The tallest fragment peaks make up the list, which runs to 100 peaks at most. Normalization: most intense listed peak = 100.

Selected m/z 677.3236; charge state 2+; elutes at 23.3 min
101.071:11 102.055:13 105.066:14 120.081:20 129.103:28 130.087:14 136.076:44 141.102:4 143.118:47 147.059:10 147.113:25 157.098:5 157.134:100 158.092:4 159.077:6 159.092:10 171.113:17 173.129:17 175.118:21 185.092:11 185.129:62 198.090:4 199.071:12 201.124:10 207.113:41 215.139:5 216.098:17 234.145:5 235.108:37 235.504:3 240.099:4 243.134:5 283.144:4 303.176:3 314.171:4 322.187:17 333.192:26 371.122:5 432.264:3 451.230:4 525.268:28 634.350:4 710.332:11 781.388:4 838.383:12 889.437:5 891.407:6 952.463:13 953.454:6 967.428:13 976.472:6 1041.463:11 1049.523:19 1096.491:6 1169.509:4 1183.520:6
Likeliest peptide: ALESGDM(ox)TTVWK
Estimated probability: 0.99
Could also be: nothing close
Chemical formula: C58H92N14O21S
Monoisotopic mass: 1352.6282 Da
Error: +3.3 ppm
Share of listed intensity explained: 37%
Protein match: Ras GTPase-activating-like protein IQGAP1 (Iqgap1, Q9JKF1)
Taxon: Mus musculus
Observed mass: 1352.633 Da
Order not fixed by the main ion series: A1-L2, G5-D6
Fragment ions: 147.113 is y1 +K; 333.192 is y2 +W; 432.264 is y3 +V; 634.350 is y5 +TT; 781.388 is y6 +M(ox); 953.454 is y8 +GD; 1169.509 is y10 +ES; 185.129 is b2 +AL; 314.171 is b3 +E; 129.103 is y1-H2O; 130.087 is y1-NH3; 889.437 is y8-CH4SO; 976.472 is y9-CH4SO; 157.134 is a2; 102.055 is Imm-E; 159.092 is Imm-W

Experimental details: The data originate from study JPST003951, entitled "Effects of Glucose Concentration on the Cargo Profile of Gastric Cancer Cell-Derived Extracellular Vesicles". Organism(s): Mus musculus. Proteins were digested with trypsin. Run on Q Exactive.